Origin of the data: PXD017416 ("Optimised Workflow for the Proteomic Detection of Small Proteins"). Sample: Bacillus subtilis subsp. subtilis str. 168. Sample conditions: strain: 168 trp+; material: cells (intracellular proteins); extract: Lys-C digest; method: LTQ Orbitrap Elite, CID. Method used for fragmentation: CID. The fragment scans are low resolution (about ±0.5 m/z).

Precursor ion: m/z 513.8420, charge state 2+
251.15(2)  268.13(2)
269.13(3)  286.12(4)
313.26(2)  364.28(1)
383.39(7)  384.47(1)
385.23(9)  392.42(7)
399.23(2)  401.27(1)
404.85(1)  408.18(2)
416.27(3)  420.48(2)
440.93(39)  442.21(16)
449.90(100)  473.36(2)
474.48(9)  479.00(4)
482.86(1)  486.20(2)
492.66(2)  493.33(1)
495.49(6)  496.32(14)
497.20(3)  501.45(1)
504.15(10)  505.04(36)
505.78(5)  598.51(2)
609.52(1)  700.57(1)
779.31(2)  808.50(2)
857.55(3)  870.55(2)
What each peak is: b3 = 383.39, b4 = 496.32, b7²⁺ = 440.93, prec-H2O²⁺ = 505.04, b3 isotope = 384.47, b4 isotope = 497.20
Peptide call: RILLLRDK [95%]
Mods: none | Formula: C46H87N15O11 | Error: -1.5 ppm | Intensity explained: 32% | Taxon: Bacillus subtilis | Precursor neutral mass: 1025.669 Da